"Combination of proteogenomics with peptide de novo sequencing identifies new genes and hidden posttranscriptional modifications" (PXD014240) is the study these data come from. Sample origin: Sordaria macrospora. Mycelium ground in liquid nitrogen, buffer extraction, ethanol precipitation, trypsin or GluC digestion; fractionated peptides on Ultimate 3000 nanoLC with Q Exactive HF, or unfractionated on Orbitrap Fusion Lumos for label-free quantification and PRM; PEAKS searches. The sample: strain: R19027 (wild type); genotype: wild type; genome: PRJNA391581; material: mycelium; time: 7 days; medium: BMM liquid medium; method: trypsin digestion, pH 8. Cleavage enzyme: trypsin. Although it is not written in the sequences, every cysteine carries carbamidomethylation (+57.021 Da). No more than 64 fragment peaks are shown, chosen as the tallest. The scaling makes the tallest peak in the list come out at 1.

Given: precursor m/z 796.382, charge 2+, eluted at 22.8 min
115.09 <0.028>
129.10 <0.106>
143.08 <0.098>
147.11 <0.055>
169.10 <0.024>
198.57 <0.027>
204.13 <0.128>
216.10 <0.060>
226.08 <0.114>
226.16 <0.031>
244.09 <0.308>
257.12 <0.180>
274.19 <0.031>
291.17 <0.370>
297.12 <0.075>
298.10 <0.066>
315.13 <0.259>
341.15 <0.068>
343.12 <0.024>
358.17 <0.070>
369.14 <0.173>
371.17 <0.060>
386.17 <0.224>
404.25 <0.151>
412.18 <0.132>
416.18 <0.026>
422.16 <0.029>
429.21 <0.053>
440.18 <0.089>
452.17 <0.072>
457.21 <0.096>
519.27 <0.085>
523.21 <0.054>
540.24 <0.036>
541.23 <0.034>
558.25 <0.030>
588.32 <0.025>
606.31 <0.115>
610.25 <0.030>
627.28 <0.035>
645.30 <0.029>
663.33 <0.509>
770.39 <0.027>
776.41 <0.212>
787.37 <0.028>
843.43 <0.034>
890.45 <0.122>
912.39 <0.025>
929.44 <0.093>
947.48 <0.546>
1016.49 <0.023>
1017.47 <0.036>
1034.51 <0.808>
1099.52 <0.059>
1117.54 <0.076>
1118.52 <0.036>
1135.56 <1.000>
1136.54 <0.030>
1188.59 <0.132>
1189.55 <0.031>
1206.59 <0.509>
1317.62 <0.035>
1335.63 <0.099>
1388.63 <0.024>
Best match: AANEATSGNLGSDISGK 99%
Mods: none
Matched intensity: 89%
Bond coverage: 15 of 16
Protein: LEA domain protein (SMACR_05938, A0A8S8ZK75)
Position in protein: 169-185
Species: Sordaria macrospora
Precursor neutral mass: 1590.749 Da
Interpreted peaks: a2 = 115.09, y1-H2O = 129.10, b2 = 143.08, y1 = 147.11, y2 = 204.13, int NE-CO = 216.10, int NE-H2O = 226.08, int NE = 244.09, b3 = 257.12, y3 = 291.17, int ANE-H2O = 297.12, int ANE = 315.13, a4 = 358.17, b4-NH3 = 369.14, b4 = 386.17, y4 = 404.25, int NEAT = 416.18, a5 = 429.21, b5-NH3 = 440.18, b5 = 457.21, y5 = 519.27, b6-H2O = 540.24, b6-NH3 = 541.23, b6 = 558.25, y6 = 606.31, b7-H2O = 627.28, y7 = 663.33, y8 = 776.41, prec-H2O++ = 787.37, y9 = 890.45, b10 = 929.44, y10 = 947.48, y11-H2O = 1016.49, y11-NH3 = 1017.47, y11 = 1034.51, y12-H2O = 1117.54, y12 = 1135.56, y13-H2O = 1188.59, y13 = 1206.59, y14-H2O = 1317.62, y14 = 1335.63, b15 = 1388.63